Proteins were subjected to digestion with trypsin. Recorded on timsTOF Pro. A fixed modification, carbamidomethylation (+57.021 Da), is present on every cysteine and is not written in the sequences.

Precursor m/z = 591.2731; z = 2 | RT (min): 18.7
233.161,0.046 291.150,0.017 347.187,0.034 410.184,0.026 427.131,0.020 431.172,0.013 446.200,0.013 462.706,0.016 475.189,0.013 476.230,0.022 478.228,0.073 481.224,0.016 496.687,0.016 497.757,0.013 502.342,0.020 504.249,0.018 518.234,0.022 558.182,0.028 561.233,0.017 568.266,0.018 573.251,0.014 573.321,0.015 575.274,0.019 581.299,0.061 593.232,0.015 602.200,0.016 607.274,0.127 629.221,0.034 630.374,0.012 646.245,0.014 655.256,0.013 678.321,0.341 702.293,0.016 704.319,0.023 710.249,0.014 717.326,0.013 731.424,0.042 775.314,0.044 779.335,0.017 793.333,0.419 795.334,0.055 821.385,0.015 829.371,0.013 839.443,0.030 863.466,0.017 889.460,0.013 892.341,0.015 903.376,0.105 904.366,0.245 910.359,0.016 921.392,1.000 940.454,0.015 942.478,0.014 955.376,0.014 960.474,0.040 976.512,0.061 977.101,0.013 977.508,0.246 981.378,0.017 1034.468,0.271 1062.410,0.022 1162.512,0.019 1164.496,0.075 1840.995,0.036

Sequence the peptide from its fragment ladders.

The precursor at m/z 591.2731, charge 2+, has a neutral mass of 1180.532 Da.

y series read C-terminus first; origin at water plus a proton (19.018):
y? 347.187: +328.169 = unidentified residues
y? 478.228: +131.041 = M
y? 607.274: +129.046 = E
y? 678.321: +71.047 = A
y? 793.333: +115.012 = D
y? 921.392: +128.059 = Q
y? 1034.468: +113.076 = L/I
Gap between the last y ion and the whole peptide (MH+): 147.07 = F

Here is the b series, read from the N-terminus and starting from a proton (1.007):
b? 504.249: +503.242 = unidentified residues
b? 575.274: +71.025 = A
b? 704.319: +129.045 = E

Reading, N- to C-terminus: FLQDAEM[328.169] (unresolved stretches are given as masses). Any L could be I.

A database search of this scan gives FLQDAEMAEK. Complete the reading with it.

328.169: AEK, 328.175 by calculation
The whole peptide comes to 1180.543 Da, against 1180.532 measured.

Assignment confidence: 99%
Interpreted peaks:
- y8, 921.392
- y7, 793.333
- y6, 678.321
- y9, 1034.468
- y8-NH3, 904.366
- y5, 607.274
- y8-H2O, 903.376
- y4, 478.228
- a2, 233.161
- y7-H2O, 775.314
- y3, 347.187
- b6, 704.319
- b5, 575.274
- b4, 504.249